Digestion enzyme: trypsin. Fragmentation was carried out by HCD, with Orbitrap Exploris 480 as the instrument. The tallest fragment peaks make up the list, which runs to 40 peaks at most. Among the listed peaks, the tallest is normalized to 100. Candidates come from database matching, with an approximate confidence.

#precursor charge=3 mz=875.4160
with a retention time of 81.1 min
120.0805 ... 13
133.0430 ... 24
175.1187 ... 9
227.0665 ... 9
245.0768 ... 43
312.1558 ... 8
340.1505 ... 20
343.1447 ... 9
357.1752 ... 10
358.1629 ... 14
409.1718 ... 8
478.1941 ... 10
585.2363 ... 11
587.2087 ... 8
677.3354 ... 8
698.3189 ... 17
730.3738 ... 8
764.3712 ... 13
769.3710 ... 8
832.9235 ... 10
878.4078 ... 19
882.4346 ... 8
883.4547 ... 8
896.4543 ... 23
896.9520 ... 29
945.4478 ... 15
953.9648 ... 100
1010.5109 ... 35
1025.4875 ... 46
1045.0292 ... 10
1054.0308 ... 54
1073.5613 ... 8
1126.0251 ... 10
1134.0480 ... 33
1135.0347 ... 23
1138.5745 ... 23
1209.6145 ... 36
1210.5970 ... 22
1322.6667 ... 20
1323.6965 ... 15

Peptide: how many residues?
It contains 23 residues.

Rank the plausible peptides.
EDLC(+57.02)SIN(+0.98)GAFGHLAIFNSC(+57.02)LQTR
ID confidence: good, 85%
Other candidates: something else [speculative, 15%]

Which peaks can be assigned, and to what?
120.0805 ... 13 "imm. F"
133.0430 ... 24 "imm. C(cam)"
175.1187 ... 9 "y1"
227.0665 ... 9 "b2-H2O"
245.0768 ... 43 "b2"
312.1558 ... 8 "?"
340.1505 ... 20 "b3-H2O"
343.1447 ... 9 "?"
357.1752 ... 10 "internal-IN(+0.98)GA"
358.1629 ... 14 "b3"
409.1718 ... 8 "?"
478.1941 ... 10 "?"
585.2363 ... 11 "?"
587.2087 ... 8 "b5-H2O"
677.3354 ... 8 "y5"
698.3189 ... 17 "?"
730.3738 ... 8 "y12^2+"
764.3712 ... 13 "y6"
769.3710 ... 8 "?"
832.9235 ... 10 "?"
878.4078 ... 19 "y7"
882.4346 ... 8 "?"
883.4547 ... 8 "?"
896.4543 ... 23 "y16^2+"
896.9520 ... 29 "y16^2+ 13C"
945.4478 ... 15 "y17-NH3^2+"
953.9648 ... 100 "y17^2+"
1010.5109 ... 35 "y18^2+"
1025.4875 ... 46 "y8"
1045.0292 ... 10 "y19-H2O^2+"
1054.0308 ... 54 "y19^2+"
1073.5613 ... 8 "?"
1126.0251 ... 10 "?"
1134.0480 ... 33 "y20^2+"
1135.0347 ... 23 "?"
1138.5745 ... 23 "y9"
1209.6145 ... 36 "y10"
1210.5970 ... 22 "?"
1322.6667 ... 20 "y11"
1323.6965 ... 15 "?"